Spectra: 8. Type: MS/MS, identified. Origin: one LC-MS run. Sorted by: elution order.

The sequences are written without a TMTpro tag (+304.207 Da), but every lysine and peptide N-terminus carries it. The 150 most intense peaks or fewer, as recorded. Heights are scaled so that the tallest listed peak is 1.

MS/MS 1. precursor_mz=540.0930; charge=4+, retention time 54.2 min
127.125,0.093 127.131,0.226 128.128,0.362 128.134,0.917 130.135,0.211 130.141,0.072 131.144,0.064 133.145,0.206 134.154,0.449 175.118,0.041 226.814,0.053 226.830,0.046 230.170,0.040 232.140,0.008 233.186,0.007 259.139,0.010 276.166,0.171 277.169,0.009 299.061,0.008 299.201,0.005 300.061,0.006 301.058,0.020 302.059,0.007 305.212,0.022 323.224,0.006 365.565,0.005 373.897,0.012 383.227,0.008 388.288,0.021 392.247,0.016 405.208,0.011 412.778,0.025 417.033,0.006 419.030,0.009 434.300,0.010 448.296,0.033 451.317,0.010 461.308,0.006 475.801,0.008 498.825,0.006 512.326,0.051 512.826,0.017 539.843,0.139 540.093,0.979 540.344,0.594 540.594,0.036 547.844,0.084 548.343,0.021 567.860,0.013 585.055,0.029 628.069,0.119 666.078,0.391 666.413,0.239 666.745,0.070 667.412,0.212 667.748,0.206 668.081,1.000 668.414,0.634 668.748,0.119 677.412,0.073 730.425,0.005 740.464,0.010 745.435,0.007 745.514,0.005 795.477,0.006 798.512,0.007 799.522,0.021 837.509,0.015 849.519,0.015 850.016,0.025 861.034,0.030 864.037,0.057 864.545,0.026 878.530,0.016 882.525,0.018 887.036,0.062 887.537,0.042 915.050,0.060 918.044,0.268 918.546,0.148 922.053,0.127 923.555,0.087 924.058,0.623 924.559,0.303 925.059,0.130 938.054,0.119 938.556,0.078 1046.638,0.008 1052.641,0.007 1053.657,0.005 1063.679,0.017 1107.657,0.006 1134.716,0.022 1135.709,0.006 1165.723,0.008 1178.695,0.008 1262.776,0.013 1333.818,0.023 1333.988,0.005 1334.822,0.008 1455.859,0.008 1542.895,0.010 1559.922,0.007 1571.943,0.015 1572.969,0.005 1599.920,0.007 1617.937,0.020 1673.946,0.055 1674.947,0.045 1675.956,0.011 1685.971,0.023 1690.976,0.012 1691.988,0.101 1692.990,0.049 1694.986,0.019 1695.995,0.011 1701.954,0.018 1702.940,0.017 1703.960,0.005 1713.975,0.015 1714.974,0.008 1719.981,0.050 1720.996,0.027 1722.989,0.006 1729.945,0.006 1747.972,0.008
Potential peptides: {"SKAQALLKETR": "firm"}
Modifications: only the fixed ones | Intensity explained: 44% | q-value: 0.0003 | Measured neutral mass: 2156.343 Da | Order not fixed by the main ion series: none
Annotation: 175.118 -> y1, 276.166 -> y2, 405.208 -> y3, 837.509 -> y4, 475.801 -> y5(2+), 1063.679 -> y6, 1134.716 -> y7, 567.860 -> y7(2+), 1262.776 -> y8, 1333.818 -> y9, 392.247 -> b1, 412.778 -> b2(2+), 448.296 -> b3(2+), 512.326 -> b4(2+), 547.844 -> b5(2+), 585.055 -> b8(3+), 628.069 -> b9(3+), 259.139 -> y2-NH3, 540.093 -> prec(4+), 305.212 -> intact tag, 127.125 -> reporter ion, 127.131 -> reporter ion, 128.128 -> reporter ion, 128.134 -> reporter ion, 130.135 -> reporter ion, 130.141 -> reporter ion, 131.144 -> reporter ion, 133.145 -> reporter ion, 134.154 -> reporter ion, 277.169 -> y2 13C, 512.826 -> b4(2+) 13C, 540.344 -> prec(4+) 13C, 540.594 -> prec(4+) 13C2, 548.343 -> b5(2+) 13C, 1334.822 -> y9 13C

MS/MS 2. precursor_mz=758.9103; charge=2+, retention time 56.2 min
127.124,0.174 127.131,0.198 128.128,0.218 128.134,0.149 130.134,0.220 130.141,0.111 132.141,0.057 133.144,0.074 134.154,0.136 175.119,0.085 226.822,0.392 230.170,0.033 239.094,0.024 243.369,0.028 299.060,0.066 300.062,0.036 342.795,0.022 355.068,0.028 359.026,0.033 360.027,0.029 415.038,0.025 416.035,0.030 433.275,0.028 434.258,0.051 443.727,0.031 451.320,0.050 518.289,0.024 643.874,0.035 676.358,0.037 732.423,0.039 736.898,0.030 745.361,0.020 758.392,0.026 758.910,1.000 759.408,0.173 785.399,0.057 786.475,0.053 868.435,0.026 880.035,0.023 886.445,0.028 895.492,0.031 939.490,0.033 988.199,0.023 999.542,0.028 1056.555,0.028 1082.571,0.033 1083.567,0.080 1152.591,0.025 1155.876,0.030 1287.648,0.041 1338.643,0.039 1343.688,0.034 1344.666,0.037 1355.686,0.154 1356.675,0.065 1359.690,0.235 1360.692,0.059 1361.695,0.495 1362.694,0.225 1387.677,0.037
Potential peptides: {"ESTYTITIER": "firm"}
Modifications: only the fixed ones | Intensity explained: 53% | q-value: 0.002 | Measured neutral mass: 1515.806 Da | Order not fixed by the main ion series: S2-T3, T7-E9
Annotation: 175.119 -> y1, 518.289 -> y4, 732.423 -> y6, 895.492 -> y7, 1083.567 -> y9, 434.258 -> b1, 785.399 -> b4, 886.445 -> b5, 999.542 -> b6, 868.435 -> b5-H2O, 1082.571 -> b7-H2O, 758.910 -> prec(2+), 127.124 -> reporter ion, 127.131 -> reporter ion, 128.128 -> reporter ion, 128.134 -> reporter ion, 130.134 -> reporter ion, 130.141 -> reporter ion, 132.141 -> reporter ion, 133.144 -> reporter ion, 134.154 -> reporter ion, 759.408 -> prec(2+) 13C

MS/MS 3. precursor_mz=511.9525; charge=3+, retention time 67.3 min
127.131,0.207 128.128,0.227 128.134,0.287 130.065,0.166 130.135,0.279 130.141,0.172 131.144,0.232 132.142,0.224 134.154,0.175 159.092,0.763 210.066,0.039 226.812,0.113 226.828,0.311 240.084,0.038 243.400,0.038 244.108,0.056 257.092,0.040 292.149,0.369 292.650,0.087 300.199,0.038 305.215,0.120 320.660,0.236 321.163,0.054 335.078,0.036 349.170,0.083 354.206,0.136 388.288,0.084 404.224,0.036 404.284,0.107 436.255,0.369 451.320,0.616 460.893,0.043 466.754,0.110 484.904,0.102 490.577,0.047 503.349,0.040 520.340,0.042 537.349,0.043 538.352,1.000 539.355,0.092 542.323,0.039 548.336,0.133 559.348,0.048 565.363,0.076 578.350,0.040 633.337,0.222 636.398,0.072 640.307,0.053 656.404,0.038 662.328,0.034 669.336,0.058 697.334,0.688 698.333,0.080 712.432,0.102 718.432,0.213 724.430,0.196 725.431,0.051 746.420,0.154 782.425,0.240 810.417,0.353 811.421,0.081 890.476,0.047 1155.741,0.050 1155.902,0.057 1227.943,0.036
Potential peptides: {"MM(+15.99)GGLWSK": "firm"}
Modifications: oxidation on M2 | Intensity explained: 68% | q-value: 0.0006 | Measured neutral mass: 1532.836 Da | Order not fixed by the main ion series: M2-G3
Annotation: 451.320 -> y1, 538.352 -> y2, 724.430 -> y3, 436.255 -> b1, 640.307 -> b3, 697.334 -> b4, 810.417 -> b5, 520.340 -> y2-H2O, 354.206 -> y3-NH3(2+), 633.337 -> b4-CH4SO, 746.420 -> b5-CH4SO, 669.336 -> a4, 782.425 -> a5, 159.092 -> imm(W), 305.215 -> intact tag, 127.131 -> reporter ion, 128.128 -> reporter ion, 128.134 -> reporter ion, 130.135 -> reporter ion, 130.141 -> reporter ion, 131.144 -> reporter ion, 132.142 -> reporter ion, 134.154 -> reporter ion, 539.355 -> y2 13C, 698.333 -> b4 13C, 725.431 -> y3 13C, 811.421 -> b5 13C

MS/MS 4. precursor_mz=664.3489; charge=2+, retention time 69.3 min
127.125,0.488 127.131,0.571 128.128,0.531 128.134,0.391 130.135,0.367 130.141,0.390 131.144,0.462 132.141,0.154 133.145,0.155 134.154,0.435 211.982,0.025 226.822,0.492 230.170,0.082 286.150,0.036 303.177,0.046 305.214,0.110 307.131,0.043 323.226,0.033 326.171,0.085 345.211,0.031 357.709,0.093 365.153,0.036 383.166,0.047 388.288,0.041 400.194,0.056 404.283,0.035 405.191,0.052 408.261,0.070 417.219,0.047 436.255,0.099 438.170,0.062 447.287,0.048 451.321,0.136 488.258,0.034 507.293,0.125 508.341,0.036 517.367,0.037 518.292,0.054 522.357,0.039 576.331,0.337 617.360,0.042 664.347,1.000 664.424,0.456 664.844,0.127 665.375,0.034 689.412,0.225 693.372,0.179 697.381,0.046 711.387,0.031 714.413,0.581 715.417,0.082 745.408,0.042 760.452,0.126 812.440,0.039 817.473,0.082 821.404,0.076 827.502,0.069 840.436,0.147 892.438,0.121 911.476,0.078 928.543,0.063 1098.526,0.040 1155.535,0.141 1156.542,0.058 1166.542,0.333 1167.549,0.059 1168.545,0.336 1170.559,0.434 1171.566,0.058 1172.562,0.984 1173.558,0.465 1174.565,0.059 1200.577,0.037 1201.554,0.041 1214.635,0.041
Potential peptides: {"MAWFANQR": "firm"}
Modifications: only the fixed ones | Intensity explained: 48% | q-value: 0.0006 | Measured neutral mass: 1326.683 Da | Order not fixed by the main ion series: Q7-R8
Annotation: 303.177 -> y2, 417.219 -> y3, 488.258 -> y4, 821.404 -> y6, 892.438 -> y7, 436.255 -> b1, 507.293 -> b2, 693.372 -> b3, 840.436 -> b4, 911.476 -> b5, 286.150 -> y2-NH3, 400.194 -> y3-NH3, 408.261 -> a1, 812.440 -> a4, 664.347 -> prec(2+), 305.214 -> intact tag, 127.125 -> reporter ion, 127.131 -> reporter ion, 128.128 -> reporter ion, 128.134 -> reporter ion, 130.135 -> reporter ion, 130.141 -> reporter ion, 131.144 -> reporter ion, 132.141 -> reporter ion, 133.145 -> reporter ion, 134.154 -> reporter ion, 664.844 -> prec(2+) 13C

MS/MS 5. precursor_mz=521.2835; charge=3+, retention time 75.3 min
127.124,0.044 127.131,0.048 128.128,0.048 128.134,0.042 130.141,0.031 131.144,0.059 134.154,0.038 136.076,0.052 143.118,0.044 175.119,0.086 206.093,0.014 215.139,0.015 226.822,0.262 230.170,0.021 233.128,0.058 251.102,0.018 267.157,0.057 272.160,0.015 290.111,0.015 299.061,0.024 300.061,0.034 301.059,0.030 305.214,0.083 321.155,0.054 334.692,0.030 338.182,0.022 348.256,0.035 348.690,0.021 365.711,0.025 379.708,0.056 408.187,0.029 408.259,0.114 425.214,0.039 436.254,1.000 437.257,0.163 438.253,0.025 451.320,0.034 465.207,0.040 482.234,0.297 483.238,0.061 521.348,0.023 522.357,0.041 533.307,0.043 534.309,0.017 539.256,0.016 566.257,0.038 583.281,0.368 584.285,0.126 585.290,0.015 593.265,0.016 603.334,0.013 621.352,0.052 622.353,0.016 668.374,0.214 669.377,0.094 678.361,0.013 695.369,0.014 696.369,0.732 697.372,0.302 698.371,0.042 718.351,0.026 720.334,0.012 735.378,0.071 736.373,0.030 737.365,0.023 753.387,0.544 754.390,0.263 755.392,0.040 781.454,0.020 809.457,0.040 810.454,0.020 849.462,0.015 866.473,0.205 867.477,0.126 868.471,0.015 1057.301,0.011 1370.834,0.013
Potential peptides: {"MPYIGLTGSYR": "firm"}
Modifications: only the fixed ones | Intensity explained: 84% | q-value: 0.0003 | Measured neutral mass: 1560.829 Da | Order not fixed by the main ion series: none
Annotation: 175.119 -> y1, 338.182 -> y2, 425.214 -> y3, 482.234 -> y4, 583.281 -> y5, 348.690 -> y6(2+), 753.387 -> y7, 436.254 -> b1, 533.307 -> b2, 696.369 -> b3, 809.457 -> b4, 866.473 -> b5, 321.155 -> y2-NH3, 408.187 -> y3-NH3, 465.207 -> y4-NH3, 566.257 -> y5-NH3, 735.378 -> y7-H2O, 678.361 -> b3-H2O, 408.259 -> a1, 668.374 -> a3, 781.454 -> a4, 215.139 -> int LT, 251.102 -> int SY, 272.160 -> int GLT, 136.076 -> imm(Y), 305.214 -> intact tag, 127.124 -> reporter ion, 127.131 -> reporter ion, 128.128 -> reporter ion, 128.134 -> reporter ion, 130.141 -> reporter ion, 131.144 -> reporter ion, 134.154 -> reporter ion, 437.257 -> b1 13C, 483.238 -> y4 13C, 534.309 -> b2 13C, 584.285 -> y5 13C, 585.290 -> y5 13C2, 669.377 -> a3 13C, 697.372 -> b3 13C, 698.371 -> b3 13C2, 754.390 -> y7 13C, 755.392 -> y7 13C2, 810.454 -> b4 13C, 867.477 -> b5 13C

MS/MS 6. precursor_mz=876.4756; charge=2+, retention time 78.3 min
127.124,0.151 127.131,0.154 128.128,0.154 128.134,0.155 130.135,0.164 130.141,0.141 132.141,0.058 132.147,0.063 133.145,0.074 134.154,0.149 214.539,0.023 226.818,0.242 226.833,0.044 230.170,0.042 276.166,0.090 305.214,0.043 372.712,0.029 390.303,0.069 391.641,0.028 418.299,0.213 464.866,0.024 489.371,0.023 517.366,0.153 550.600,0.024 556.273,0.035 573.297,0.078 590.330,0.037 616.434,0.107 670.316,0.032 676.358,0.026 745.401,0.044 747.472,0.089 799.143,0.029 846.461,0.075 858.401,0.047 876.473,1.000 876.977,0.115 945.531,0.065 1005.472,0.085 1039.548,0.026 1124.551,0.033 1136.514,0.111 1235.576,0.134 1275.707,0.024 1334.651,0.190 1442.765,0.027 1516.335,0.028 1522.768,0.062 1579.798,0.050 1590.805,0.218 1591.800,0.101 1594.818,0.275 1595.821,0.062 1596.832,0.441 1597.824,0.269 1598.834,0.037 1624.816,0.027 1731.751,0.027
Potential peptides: {"LVVMFGNNPAETR": "firm"}
Modifications: only the fixed ones | Intensity explained: 61% | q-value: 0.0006 | Measured neutral mass: 1750.937 Da | Order not fixed by the main ion series: G6-N8, P9-E11, T12-R13
Annotation: 276.166 -> y2, 573.297 -> y5, 858.401 -> y8, 1005.472 -> y9, 1136.514 -> y10, 1235.576 -> y11, 1334.651 -> y12, 418.299 -> b1, 517.366 -> b2, 616.434 -> b3, 747.472 -> b4, 556.273 -> y5-NH3, 670.316 -> y6-NH3, 390.303 -> a1, 489.371 -> a2, 876.473 -> prec(2+), 305.214 -> intact tag, 127.124 -> reporter ion, 127.131 -> reporter ion, 128.128 -> reporter ion, 128.134 -> reporter ion, 130.135 -> reporter ion, 130.141 -> reporter ion, 132.141 -> reporter ion, 132.147 -> reporter ion, 133.145 -> reporter ion, 134.154 -> reporter ion, 876.977 -> prec(2+) 13C

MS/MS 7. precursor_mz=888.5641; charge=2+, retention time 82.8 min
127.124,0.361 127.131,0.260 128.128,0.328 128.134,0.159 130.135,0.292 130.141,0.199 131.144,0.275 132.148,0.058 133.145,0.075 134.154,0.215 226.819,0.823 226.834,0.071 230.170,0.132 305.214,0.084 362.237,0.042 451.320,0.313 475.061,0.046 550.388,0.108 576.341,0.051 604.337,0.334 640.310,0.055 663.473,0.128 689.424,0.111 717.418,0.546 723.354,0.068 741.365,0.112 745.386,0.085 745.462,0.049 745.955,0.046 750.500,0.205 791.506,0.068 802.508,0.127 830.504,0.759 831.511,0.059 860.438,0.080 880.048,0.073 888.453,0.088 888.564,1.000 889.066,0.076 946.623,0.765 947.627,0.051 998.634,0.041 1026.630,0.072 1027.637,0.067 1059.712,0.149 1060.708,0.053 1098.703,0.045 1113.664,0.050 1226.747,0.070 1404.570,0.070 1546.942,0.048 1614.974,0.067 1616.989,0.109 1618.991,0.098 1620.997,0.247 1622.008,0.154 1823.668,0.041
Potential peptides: {"GNQLLPVSLVK": "firm"}
Modifications: only the fixed ones | Intensity explained: 74% | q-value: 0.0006 | Measured neutral mass: 1775.114 Da | Order not fixed by the main ion series: N2-Q3, P6-V7
Annotation: 451.320 -> y1, 550.388 -> y2, 663.473 -> y3, 750.500 -> y4, 946.623 -> y6, 1059.712 -> y7, 362.237 -> b1, 604.337 -> b3, 717.418 -> b4, 830.504 -> b5, 1026.630 -> b7, 1113.664 -> b8, 1226.747 -> b9, 576.341 -> a3, 689.424 -> a4, 802.508 -> a5, 998.634 -> a7, 880.048 -> prec-NH3(2+), 888.564 -> prec(2+), 305.214 -> intact tag, 127.124 -> reporter ion, 127.131 -> reporter ion, 128.128 -> reporter ion, 128.134 -> reporter ion, 130.135 -> reporter ion, 130.141 -> reporter ion, 131.144 -> reporter ion, 132.148 -> reporter ion, 133.145 -> reporter ion, 134.154 -> reporter ion, 831.511 -> b5 13C, 889.066 -> prec(2+) 13C, 947.627 -> y6 13C, 1027.637 -> b7 13C, 1060.708 -> y7 13C

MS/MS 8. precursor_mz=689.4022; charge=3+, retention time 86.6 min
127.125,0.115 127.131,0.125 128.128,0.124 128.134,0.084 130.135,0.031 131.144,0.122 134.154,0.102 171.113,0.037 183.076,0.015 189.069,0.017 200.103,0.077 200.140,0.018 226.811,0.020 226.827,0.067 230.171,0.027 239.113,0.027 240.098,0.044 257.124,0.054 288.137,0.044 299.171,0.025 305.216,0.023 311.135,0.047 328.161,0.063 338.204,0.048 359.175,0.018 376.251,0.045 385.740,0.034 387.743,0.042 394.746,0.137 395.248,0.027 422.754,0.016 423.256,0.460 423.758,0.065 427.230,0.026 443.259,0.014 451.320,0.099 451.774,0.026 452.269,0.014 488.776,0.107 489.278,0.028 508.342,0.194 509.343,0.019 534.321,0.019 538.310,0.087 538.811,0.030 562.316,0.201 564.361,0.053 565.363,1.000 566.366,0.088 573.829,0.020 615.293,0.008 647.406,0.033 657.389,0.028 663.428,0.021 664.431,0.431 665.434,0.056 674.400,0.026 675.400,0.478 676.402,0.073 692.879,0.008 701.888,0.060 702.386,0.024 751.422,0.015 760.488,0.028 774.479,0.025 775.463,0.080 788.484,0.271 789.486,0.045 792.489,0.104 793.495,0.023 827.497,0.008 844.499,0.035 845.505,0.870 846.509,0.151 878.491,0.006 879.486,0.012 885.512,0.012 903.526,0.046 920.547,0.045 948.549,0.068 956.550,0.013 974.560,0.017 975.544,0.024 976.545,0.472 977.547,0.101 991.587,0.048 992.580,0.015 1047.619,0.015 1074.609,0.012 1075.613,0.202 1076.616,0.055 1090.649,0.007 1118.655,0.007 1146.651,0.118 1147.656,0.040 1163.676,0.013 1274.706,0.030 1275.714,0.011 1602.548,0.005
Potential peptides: {"AGELIGMVAQQVGGK": "firm"}
Modifications: only the fixed ones | Intensity explained: 79% | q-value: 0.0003 | Measured neutral mass: 2065.185 Da | Order not fixed by the main ion series: G2-E3
Annotation: 451.320 -> y1, 508.342 -> y2, 565.363 -> y3, 664.431 -> y4, 792.489 -> y5, 920.547 -> y6, 991.587 -> y7, 1090.649 -> y8, 376.251 -> b1, 562.316 -> b3, 675.400 -> b4, 788.484 -> b5, 845.505 -> b6, 976.545 -> b7, 1075.613 -> b8, 1146.651 -> b9, 1274.706 -> b10, 647.406 -> y4-NH3, 775.463 -> y5-NH3, 903.526 -> y6-NH3, 452.269 -> y6-NH3(2+), 974.560 -> y7-NH3, 657.389 -> b4-H2O, 827.497 -> b6-H2O, 534.321 -> a3, 760.488 -> a5, 948.549 -> a7, 1047.619 -> a8, 1118.655 -> a9, 171.113 -> int IG, 189.069 -> int GM, 200.103 -> int AQ, 257.124 -> int QQ, 288.137 -> int GMV, 299.171 -> int VAQ, 328.161 -> int AQQ, 359.175 -> int GMVA, 427.230 -> int VAQQ, 305.216 -> intact tag, 127.125 -> reporter ion, 127.131 -> reporter ion, 128.128 -> reporter ion, 128.134 -> reporter ion, 130.135 -> reporter ion, 131.144 -> reporter ion, 134.154 -> reporter ion, 509.343 -> y2 13C, 566.366 -> y3 13C, 665.434 -> y4 13C, 676.402 -> b4 13C, 789.486 -> b5 13C, 793.495 -> y5 13C, 846.509 -> b6 13C, 977.547 -> b7 13C, 1076.616 -> b8 13C, 1147.656 -> b9 13C, 1275.714 -> b10 13C

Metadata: The protein sample was treated with trypsin for digestion. MS used: Orbitrap Fusion Lumos.